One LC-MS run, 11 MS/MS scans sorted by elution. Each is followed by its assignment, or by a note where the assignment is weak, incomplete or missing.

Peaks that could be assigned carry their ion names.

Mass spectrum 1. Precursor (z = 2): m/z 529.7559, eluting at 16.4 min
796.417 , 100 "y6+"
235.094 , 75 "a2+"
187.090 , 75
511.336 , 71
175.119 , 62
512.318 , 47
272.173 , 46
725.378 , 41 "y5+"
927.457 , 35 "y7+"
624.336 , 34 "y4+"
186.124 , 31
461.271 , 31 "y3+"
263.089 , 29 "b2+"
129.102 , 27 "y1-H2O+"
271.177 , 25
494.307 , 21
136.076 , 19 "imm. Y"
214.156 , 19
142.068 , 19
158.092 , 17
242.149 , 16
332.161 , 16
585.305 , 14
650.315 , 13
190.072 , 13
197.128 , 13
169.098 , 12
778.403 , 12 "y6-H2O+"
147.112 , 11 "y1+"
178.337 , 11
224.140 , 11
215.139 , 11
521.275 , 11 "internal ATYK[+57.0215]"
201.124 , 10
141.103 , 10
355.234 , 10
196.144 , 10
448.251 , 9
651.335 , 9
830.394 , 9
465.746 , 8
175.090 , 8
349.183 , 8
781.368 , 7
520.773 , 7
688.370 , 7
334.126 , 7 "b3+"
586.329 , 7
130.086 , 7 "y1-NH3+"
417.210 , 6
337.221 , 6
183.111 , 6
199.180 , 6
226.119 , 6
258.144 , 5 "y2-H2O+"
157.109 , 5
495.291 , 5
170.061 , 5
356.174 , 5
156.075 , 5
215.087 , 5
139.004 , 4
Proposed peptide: MMATYK[+57.0215]EK (75%) or anything else (25%)
Neutral mass: 1057.497 Da

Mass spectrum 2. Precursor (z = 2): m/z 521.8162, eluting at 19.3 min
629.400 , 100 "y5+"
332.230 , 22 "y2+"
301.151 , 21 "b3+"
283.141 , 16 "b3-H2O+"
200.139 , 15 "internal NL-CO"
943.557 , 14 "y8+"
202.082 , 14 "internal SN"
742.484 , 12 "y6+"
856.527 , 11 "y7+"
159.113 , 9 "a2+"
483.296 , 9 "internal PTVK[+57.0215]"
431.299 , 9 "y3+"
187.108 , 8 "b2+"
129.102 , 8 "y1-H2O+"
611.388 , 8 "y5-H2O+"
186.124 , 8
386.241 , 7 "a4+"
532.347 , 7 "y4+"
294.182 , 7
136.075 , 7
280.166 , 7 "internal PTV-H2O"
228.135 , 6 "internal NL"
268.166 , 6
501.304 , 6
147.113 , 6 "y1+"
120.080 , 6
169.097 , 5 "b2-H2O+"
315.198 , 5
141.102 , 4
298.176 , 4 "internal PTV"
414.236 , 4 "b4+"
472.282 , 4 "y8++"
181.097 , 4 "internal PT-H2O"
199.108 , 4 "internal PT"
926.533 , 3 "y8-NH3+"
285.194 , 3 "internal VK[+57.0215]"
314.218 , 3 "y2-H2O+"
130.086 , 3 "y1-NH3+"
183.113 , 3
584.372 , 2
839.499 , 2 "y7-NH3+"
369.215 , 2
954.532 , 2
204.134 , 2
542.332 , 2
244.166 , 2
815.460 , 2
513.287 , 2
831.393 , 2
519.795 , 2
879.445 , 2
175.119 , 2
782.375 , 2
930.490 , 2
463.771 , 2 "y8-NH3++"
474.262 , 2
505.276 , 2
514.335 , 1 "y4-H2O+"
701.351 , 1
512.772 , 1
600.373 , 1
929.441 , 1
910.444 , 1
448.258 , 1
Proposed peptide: VSNLPTVK[+57.0215]K (75%) or anything else (25%)
Neutral mass: 1041.618 Da

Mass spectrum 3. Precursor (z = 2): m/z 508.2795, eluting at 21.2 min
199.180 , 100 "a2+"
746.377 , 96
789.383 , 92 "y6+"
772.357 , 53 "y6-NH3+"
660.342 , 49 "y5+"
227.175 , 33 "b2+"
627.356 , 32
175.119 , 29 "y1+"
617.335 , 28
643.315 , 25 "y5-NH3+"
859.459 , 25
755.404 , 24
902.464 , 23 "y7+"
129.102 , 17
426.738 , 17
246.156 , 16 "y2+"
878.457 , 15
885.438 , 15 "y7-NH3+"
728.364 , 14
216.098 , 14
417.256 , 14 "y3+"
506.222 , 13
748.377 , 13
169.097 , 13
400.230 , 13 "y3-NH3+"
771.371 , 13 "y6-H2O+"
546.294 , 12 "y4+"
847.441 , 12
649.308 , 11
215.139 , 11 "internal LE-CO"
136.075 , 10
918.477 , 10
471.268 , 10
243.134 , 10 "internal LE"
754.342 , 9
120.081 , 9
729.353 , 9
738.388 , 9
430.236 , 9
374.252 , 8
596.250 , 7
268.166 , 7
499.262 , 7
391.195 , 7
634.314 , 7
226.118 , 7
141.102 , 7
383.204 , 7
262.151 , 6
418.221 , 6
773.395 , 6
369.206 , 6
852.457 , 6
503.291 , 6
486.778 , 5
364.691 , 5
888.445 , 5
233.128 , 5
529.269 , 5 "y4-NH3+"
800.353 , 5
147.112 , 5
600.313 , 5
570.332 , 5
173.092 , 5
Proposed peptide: LLENEK[+43.0058]AR (90%)
Modifications: carbamylation on K6
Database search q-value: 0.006
Protein: 3-ketoacyl-CoA thiolase B, peroxisomal (Acaa1b, Q8VCH0)
Position in protein: 168-175
Neutral mass: 1014.544 Da
Order taken from the database: none

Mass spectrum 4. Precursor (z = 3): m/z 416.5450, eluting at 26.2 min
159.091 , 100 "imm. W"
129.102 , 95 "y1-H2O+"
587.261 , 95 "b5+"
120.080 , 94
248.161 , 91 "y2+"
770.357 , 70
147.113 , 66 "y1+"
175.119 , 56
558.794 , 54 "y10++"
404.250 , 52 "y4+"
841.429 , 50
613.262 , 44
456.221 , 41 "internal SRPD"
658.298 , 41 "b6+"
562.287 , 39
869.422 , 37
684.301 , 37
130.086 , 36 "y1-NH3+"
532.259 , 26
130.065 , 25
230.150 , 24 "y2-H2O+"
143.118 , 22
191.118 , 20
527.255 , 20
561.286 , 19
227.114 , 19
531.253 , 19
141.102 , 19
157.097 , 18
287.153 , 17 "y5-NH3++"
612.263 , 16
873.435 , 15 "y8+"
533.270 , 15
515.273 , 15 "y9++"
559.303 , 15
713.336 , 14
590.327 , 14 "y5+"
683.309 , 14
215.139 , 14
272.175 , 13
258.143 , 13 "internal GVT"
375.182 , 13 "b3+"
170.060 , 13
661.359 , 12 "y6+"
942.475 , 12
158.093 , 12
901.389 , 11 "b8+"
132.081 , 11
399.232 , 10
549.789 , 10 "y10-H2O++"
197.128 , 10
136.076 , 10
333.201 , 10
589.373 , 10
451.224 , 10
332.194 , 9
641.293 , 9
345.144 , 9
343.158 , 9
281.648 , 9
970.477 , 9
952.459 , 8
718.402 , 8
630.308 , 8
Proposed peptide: MSRPDAWGVTK (99%)
Modifications: none
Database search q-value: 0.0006
Protein: Betaine--homocysteine S-methyltransferase 1 (Bhmt, O35490)
Position in protein: 367-377
Neutral mass: 1246.613 Da
Order taken from the database: P4-D5

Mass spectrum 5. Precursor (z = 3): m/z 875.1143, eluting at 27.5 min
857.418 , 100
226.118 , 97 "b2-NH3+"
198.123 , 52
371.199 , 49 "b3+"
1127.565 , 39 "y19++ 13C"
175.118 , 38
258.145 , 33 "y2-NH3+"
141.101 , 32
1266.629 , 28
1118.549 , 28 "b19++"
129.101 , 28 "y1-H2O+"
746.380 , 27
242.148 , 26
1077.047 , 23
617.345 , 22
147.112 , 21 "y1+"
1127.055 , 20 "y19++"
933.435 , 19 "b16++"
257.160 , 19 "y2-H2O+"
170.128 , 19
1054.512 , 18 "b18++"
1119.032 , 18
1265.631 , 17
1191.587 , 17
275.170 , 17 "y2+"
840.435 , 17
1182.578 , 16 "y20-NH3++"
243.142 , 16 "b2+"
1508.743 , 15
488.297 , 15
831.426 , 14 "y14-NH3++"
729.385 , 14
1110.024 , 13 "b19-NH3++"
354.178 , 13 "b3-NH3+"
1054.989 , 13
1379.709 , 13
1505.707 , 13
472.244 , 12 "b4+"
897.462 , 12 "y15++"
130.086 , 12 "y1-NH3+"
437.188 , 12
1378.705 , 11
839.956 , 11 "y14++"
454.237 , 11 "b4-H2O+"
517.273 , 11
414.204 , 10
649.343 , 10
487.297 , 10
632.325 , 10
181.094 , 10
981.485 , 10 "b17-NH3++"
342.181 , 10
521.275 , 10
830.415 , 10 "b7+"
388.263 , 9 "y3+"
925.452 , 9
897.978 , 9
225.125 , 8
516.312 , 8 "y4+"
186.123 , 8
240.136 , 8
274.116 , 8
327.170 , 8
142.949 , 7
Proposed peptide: GK[+57.0215]QTMQVDEHARPQTTLEQLQK (30%) or [+57.0215]-GKQTMQVDEHARPQTTLEQLQK (10%) or anything else (60%)
These differ only in where the modification sits.
Neutral mass: 2622.321 Da

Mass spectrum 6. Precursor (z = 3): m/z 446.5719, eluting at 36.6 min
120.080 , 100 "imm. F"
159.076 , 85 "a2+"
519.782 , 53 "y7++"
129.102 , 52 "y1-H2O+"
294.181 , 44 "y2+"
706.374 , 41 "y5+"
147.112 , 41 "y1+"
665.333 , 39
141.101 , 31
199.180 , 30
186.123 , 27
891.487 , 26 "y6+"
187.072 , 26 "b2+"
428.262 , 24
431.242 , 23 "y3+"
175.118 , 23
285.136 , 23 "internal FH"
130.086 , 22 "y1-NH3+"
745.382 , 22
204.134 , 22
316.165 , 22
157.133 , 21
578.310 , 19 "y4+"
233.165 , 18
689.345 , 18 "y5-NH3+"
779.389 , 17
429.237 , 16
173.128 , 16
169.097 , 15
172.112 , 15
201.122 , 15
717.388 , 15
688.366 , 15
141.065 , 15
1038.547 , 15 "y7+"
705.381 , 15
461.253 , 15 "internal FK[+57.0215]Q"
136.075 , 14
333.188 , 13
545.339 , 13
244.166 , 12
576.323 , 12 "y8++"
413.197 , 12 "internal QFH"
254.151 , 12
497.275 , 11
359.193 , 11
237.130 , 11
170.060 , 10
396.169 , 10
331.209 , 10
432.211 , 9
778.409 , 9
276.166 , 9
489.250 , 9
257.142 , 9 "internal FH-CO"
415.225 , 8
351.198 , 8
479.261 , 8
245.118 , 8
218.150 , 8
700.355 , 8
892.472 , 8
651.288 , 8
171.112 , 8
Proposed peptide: DAIFK[+57.0215]QFHFK (90%)
Modifications: carbamidomethylation on K5
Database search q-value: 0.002
Protein: Pterin-4-alpha-carbinolamine dehydratase (Pcbd1, P61458)
Position in protein: 32-41
Neutral mass: 1336.694 Da
Order taken from the database: D1-A2

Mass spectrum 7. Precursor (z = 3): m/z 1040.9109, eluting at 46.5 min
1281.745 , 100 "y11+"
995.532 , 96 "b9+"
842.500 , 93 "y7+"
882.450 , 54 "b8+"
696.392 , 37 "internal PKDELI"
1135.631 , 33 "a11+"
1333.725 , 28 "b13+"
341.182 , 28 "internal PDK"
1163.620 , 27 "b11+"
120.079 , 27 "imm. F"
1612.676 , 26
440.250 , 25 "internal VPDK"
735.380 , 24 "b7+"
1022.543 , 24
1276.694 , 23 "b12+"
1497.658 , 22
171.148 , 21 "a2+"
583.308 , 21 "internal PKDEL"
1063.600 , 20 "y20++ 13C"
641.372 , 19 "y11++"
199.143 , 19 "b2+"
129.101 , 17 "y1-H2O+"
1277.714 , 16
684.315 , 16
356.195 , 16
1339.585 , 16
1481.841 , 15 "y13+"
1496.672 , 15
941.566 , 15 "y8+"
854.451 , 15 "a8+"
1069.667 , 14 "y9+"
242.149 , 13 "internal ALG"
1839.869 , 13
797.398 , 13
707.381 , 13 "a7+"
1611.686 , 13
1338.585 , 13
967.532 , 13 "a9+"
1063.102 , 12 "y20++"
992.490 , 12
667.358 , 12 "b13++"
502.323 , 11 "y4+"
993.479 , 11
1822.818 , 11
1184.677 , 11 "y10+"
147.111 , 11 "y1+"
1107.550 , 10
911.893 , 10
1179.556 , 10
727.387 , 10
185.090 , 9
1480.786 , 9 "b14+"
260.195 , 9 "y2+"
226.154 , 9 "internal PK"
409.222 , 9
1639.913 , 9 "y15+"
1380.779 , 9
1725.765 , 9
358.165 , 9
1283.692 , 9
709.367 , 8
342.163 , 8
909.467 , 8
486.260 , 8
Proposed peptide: VVLNDGHFIPALGFGTTVPDKVPKDELIK isolated at M+1 (99%)
Modifications: none
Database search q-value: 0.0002
Protein: 3-alpha-hydroxysteroid dehydrogenase type 1 (Akr1c14, Q91WT7)
Position in protein: 8-36
Neutral mass: 3119.711 Da (M+1 peak)
Order taken from the database: L3-H7, P10-A11, G15-T16, T17-V18, P23-D25, E26-L27

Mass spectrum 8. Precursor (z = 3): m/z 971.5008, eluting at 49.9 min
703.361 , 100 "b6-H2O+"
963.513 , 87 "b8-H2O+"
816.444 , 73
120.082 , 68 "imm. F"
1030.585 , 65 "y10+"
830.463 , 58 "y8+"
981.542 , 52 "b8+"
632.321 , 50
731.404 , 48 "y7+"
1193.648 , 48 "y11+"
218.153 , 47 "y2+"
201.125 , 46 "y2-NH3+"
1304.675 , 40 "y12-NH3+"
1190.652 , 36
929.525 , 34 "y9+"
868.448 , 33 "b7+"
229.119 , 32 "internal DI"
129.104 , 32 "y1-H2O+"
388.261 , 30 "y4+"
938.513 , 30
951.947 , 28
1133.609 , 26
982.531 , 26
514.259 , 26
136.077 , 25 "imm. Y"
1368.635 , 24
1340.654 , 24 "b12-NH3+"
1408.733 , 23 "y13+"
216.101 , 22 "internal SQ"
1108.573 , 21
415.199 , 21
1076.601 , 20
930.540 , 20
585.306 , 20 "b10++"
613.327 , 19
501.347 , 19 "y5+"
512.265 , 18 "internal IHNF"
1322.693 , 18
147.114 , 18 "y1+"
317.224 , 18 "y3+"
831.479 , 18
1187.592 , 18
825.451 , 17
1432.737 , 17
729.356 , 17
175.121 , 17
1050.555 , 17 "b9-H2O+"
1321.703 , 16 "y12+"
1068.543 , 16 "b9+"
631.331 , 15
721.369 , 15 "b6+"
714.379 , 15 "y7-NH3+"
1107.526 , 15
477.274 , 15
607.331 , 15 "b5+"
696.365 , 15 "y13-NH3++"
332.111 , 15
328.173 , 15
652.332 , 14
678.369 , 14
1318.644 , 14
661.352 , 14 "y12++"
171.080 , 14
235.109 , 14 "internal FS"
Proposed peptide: GK[+43.0058]QIHNFISTSTFSQYTVVDDIAVAK (85%) or anything else (15%)
Modifications: carbamylation on K2
Protein: Alcohol dehydrogenase 1 (Adh1, P00329)
Position in protein: 135-160
Neutral mass: 2911.481 Da
Order taken from the database: G1-H5, S11-F13

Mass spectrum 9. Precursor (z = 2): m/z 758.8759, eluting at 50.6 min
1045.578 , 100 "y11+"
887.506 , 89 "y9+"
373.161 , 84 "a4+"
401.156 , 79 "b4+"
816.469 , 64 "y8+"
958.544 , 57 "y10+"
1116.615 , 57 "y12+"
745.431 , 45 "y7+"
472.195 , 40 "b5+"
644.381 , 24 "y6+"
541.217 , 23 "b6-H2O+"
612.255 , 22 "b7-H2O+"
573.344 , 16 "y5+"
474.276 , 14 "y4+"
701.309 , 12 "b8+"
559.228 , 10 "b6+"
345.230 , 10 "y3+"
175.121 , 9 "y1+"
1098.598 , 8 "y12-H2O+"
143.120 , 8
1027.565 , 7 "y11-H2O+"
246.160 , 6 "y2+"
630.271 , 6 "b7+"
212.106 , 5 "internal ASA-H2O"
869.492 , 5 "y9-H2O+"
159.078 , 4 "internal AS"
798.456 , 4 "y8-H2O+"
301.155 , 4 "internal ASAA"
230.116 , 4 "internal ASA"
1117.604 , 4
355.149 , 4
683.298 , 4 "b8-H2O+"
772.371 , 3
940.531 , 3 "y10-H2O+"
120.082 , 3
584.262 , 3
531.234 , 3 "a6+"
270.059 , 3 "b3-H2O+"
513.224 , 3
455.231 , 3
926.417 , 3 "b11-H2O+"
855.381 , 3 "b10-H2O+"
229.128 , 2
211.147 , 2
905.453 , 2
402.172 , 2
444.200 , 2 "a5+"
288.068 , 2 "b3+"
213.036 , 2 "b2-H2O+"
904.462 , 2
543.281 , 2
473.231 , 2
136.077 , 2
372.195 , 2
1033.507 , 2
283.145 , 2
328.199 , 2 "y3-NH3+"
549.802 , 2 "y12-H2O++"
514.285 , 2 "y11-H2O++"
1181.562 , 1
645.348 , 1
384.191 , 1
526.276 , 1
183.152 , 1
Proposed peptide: C[+39.9949]SGIASAAATAVEVAR (75%) or anything else (25%)
Neutral mass: 1515.737 Da

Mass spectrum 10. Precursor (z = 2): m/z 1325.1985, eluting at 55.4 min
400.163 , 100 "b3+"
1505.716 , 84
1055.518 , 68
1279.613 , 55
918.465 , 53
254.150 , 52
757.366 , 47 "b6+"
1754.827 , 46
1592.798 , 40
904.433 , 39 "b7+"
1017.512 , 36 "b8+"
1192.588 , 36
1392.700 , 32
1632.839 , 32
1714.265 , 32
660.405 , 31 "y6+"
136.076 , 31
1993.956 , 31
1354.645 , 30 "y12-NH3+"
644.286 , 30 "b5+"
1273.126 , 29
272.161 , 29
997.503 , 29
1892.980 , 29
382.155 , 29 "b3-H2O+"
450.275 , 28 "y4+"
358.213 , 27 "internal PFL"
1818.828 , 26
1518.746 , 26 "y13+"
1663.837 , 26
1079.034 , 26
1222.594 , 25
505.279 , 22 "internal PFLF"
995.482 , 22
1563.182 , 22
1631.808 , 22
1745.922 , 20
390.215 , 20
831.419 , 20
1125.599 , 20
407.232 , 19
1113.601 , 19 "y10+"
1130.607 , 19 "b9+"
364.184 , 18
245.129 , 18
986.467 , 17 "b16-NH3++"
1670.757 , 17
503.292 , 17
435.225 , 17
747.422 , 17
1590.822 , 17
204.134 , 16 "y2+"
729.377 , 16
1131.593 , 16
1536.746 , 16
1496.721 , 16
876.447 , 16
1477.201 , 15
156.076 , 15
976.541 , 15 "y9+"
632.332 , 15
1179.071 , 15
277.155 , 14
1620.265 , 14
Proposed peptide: FDHPFLFIIFEEHTQSPIFVGK isolated at M+1 (45%) or FDHPFLFIIFEEHTQSPLFVGK isolated at M+1 (45%)
Leucine and isoleucine cannot be told apart here.
Neutral mass: 2648.382 Da (M+1 peak)

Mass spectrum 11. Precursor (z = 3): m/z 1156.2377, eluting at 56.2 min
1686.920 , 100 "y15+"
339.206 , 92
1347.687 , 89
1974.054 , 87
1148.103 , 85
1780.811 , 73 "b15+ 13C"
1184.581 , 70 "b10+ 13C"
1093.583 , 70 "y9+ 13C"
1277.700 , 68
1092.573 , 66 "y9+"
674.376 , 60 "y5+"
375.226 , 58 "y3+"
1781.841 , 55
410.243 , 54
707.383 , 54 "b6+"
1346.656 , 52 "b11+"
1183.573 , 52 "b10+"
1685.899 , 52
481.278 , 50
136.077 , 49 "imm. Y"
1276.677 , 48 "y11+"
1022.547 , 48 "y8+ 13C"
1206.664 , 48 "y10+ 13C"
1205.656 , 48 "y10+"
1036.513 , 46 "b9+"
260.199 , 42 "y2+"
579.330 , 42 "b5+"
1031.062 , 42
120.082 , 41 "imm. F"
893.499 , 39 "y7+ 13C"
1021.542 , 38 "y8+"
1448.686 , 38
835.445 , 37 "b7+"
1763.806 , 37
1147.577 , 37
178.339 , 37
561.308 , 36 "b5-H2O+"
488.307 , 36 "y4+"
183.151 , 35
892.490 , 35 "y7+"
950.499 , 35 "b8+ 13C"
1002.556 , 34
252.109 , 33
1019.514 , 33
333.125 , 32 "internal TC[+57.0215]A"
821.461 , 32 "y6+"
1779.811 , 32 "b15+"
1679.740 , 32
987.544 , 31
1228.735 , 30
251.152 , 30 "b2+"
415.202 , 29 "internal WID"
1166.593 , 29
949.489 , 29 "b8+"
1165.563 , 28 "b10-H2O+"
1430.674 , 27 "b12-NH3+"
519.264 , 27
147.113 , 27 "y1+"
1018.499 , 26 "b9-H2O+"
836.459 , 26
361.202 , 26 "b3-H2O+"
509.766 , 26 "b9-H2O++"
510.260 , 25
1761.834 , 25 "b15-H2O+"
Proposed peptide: HLQTVQQNSFYTC[+57.0215]ATPLQ[+0.9840]AALAEAFWIDIK isolated at M+1 (65%) or HLQTVQQNSFYTC[+57.0215]ATPLQAALAEAFWIDIK isolated at M+2 (20%)
The 1 Da shift has two readings: isotope or deamidation.
Protein: Kynurenine--oxoglutarate transaminase 3 (Kyat3, Q71RI9)
Position in protein: 302-331
Neutral mass: 3465.691 Da (M+1 peak)

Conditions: Sample organism: Mus musculus. The sample: material: liver; extract: carbamyl-lysine peptide immunoenrichment. Digested with trypsin. MS/MS on Orbitrap Fusion Lumos, fragmentation by HCD.